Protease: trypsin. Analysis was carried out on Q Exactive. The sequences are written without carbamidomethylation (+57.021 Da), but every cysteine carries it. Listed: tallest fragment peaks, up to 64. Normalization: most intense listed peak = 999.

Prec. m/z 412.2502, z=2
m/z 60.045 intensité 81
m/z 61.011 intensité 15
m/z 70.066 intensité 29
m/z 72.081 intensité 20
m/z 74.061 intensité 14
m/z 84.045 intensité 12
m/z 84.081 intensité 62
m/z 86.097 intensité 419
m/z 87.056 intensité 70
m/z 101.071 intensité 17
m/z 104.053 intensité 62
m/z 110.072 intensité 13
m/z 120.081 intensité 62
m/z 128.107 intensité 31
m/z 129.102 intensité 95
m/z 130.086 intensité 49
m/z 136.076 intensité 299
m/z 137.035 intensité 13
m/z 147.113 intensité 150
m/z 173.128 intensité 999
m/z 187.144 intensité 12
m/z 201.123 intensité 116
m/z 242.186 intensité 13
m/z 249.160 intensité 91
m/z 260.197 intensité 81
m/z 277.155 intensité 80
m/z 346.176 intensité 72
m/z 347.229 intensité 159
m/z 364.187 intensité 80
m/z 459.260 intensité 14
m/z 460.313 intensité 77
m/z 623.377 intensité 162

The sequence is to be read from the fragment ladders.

Neutral mass 822.486 Da (precursor m/z 412.2502, 2+).

y series, reading in from the C-terminus, initial value water plus a proton (19.018):
y1 147.113: +128.095 = K
y2 260.197: +113.084 = L/I
y3 347.229: +87.032 = S
y4 460.313: +113.084 = L/I
y5 623.377: +163.064 = Y
The whole peptide (MH+) lies 200.12 above the last y ion, matching a gap that fits L/I + S, or T + V (order open)

b series (read from the N-terminus; start 1.007, a proton):
b2 201.123: +200.116 = a gap that fits L/I + S, or T + V (order open)
b3 364.187: +163.064 = Y

What the steps support is {200.116}YLSLK; they leave the rest open. Leu and Ile weigh the same, so both are written L.

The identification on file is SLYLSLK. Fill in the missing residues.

SL accounts for the 200.116 gap (calc. 200.116).
The whole peptide comes to 822.485 Da, against 822.486 measured.

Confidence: secure, 99%
Annotation:
147.113  y1 +K
260.197  y2 +L
347.229  y3 +S
460.313  y4 +L
623.377  y5 +Y
201.123  b2 +SL
364.187  b3 +Y
129.102  y1-H2O
130.086  y1-NH3
242.186  y2-H2O
346.176  b3-H2O
459.260  b4-H2O
60.045  a1
173.128  a2
249.160  int LY-CO
277.155  int LY
84.081  K-NH3 immonium
86.097  L/I immonium
136.076  Y immonium